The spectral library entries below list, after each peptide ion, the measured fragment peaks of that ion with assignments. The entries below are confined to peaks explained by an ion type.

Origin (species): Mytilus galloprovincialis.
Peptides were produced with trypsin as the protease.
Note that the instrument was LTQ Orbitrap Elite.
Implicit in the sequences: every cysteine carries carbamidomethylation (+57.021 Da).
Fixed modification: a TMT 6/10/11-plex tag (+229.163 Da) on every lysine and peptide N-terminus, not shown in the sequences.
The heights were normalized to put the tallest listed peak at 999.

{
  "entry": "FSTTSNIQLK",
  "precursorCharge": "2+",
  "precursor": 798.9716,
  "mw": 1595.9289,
  "peakList": [[120.081, 28, "Imm-F"], [230.170, 999, "tag ion"], [315.166, 27, "int. SNI"], [349.243, 171, "a(1)"], [376.275, 241, "y(1)"], [377.238, 188, "b(1)"], [416.214, 23, "int. TSNI"], [436.276, 38, "a(2)"], [464.271, 154, "b(2)"], [489.359, 171, "y(2)"], [537.325, 60, "a(3)"], [565.320, 130, "b(3)"], [600.390, 28, "y(3)-NH3"], [617.418, 193, "y(3)"], [638.373, 82, "a(4)"], [648.357, 31, "b(4)-H2O"], [666.367, 95, "b(4)"], [725.404, 30, "a(5)"], [730.502, 55, "y(4)"], [735.385, 51, "b(5)-H2O"], [753.398, 221, "b(5)"], [839.446, 108, "a(6)"], [849.429, 79, "b(6)-H2O"], [867.440, 428, "b(6)"], [931.575, 61, "y(6)"], [952.527, 86, "a(7)"], [980.522, 95, "b(7)"], [1080.587, 35, "a(8)"], [1108.576, 118, "b(8)"], [1220.699, 53, "y(9)"], [1596.939, 71, "precursor"]]
}
Confidence: 99%

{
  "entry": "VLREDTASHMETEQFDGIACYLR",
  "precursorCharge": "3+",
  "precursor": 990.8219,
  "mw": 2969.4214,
  "peakList": [[101.071, 34, "Imm-Q"], [110.072, 797, "Imm-H"], [120.081, 59, "Imm-F"], [136.076, 100, "Imm-Y"], [158.093, 54, "y(1)-NH3"], [175.120, 329, "y(1)"], [197.104, 81, "int. SH-CO"], [225.100, 72, "int. SH"], [230.171, 296, "tag ion"], [232.076, 106, "int. AC"], [242.151, 35, "int. GIA"], [261.092, 40, "int. ME"], [269.108, 95, "int. HM"], [271.178, 81, "y(2)-NH3"], [288.205, 50, "y(2)"], [296.108, 70, "int. CY-CO"], [301.245, 71, "a(1)"], [320.126, 52, "int. FDG"], [324.104, 63, "int. CY"], [329.240, 110, "b(1)"], [362.140, 35, "int. MET"], [395.141, 60, "int. ACY"], [434.242, 60, "y(3)-NH3"], [442.324, 46, "b(2)"], [451.269, 80, "y(3)"], [507.795, 42, "b(7)²⁺"], [542.803, 38, "b(8)-NH3²⁺"], [581.404, 37, "b(3)-NH3"], [594.273, 44, "y(4)-NH3"], [598.427, 36, "b(3)"], [611.299, 37, "y(4)"], [682.339, 100, "y(5)"], [685.364, 61, "b(10)²⁺"], [791.899, 35, "b(12)-NH3²⁺"], [795.421, 43, "y(6)"], [825.474, 137, "b(5)-NH3"], [842.495, 318, "b(5)"], [852.444, 999, "y(7)"], [926.524, 80, "b(6)-NH3"], [928.952, 34, "b(14)²⁺"], [943.540, 41, "b(6)"], [967.472, 216, "y(8)"], [986.587, 181, "a(7)"], [997.553, 92, "b(7)-NH3"], [1002.482, 41, "b(15)²⁺"], [1014.579, 103, "b(7)"], [1073.621, 351, "a(8)"], [1083.618, 96, "b(8)-H2O"], [1084.600, 119, "b(8)-NH3"], [1101.615, 629, "b(8)"], [1114.546, 256, "y(9)"], [1210.673, 618, "a(9)"], [1220.663, 82, "b(9)-H2O"], [1225.558, 127, "y(10)-NH3"], [1238.659, 333, "b(9)"], [1242.599, 216, "y(10)"], [1353.627, 42, "y(11)-H2O"], [1371.635, 153, "y(11)"], [1472.690, 131, "y(12)"], [1498.761, 254, "b(11)"], [1601.728, 212, "y(13)"], [1714.768, 41, "y(14)-H2O"], [1728.848, 77, "b(13)"], [1732.764, 101, "y(14)"]]
}
Confidence: 99%

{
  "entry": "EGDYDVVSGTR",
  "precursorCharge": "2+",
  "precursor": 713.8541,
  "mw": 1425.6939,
  "peakList": [[112.087, 34, "Imm-R-NH3"], [136.075, 135, "Imm-Y"], [158.092, 105, "y(1)-NH3"], [159.076, 17, "int. GT"], [171.149, 16, "int. VV-CO"], [175.118, 292, "y(1)"], [187.108, 43, "int. VS"], [199.144, 22, "int. VV"], [215.103, 30, "int. DV"], [230.170, 346, "tag ion"], [246.109, 24, "int. SGT"], [251.103, 21, "int. DY-CO"], [259.140, 89, "y(2)-NH3"], [276.166, 34, "y(2)"], [279.097, 102, "int. DY"], [316.161, 74, "y(3)-NH3"], [331.218, 132, "a(1)"], [333.188, 65, "y(3)"], [336.119, 22, "int. GDY"], [359.213, 120, "b(1)"], [378.166, 27, "int. YDV"], [394.123, 45, "int. DYD"], [403.193, 102, "y(4)-NH3"], [416.234, 23, "b(2)"], [420.220, 69, "y(4)"], [451.145, 103, "int. GDYD"], [502.261, 22, "y(5)-NH3"], [519.287, 72, "y(5)"], [531.260, 353, "b(3)"], [600.346, 27, "y(6)-H2O"], [618.356, 499, "y(6)"], [666.328, 15, "a(4)"], [694.323, 132, "b(4)"], [716.358, 32, "y(7)-NH3"], [733.385, 53, "y(7)"], [809.350, 999, "b(5)"], [880.423, 67, "a(6)"], [896.446, 287, "y(8)"], [908.418, 247, "b(6)"], [1007.485, 58, "b(7)"], [1011.470, 41, "y(9)"], [1068.491, 191, "y(10)"], [1094.516, 15, "b(8)"], [1426.695, 231, "precursor"]]
}
Confidence: 99%